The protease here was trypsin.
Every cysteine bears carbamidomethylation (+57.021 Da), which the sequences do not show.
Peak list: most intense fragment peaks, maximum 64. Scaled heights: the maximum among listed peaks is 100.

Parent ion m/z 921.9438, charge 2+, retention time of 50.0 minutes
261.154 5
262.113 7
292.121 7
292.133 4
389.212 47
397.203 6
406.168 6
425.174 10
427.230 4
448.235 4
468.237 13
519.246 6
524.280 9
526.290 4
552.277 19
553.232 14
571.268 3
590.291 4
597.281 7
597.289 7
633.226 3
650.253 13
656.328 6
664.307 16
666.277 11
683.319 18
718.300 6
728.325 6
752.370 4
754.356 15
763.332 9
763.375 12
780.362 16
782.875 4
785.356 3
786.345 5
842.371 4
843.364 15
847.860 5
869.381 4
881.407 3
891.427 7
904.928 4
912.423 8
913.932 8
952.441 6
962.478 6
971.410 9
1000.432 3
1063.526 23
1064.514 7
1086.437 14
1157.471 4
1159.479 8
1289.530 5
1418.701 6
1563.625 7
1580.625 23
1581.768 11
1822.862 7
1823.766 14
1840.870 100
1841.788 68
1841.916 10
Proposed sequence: FNYQNITAQVSEDSVK (firm)
Matched intensity: 24%
Cleavages seen: 9 of 15
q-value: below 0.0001
Observed mass: 1841.873 Da
Stretches of unproven order: F1-N2, N5-I6, S11-E12, D13-K16
Interpreted peaks: 1063.526: y10+ | 780.362: b6+ | 664.307: y6+ | 553.232: b4+ | 650.253: b5-NH3+ | 763.375: y7+ | 1581.768: y14+ | 425.174: b3+ | 763.332: b6-NH3+ | 891.427: y8+ | 262.113: b2+ | 962.478: y9+ | 1418.701: y13+ | 406.168: int. NYQ | 952.441: b8+ | 782.875: y14-NH3++ | 448.235: y4+ | 881.407: b7+
Another precursor seems to contribute: FLQYMADEGGMEASYK, 2+, precursor 920.39. Ions: 389.212: b3+ | 397.203: y3+ | 468.237: y4+ | 552.277: b4+ | 597.281: y5+ | 683.319: b5+ | 728.325: y6+ | 754.356: b6+ | 869.381: b7+ | 971.410: y9+ | 1157.471: y11+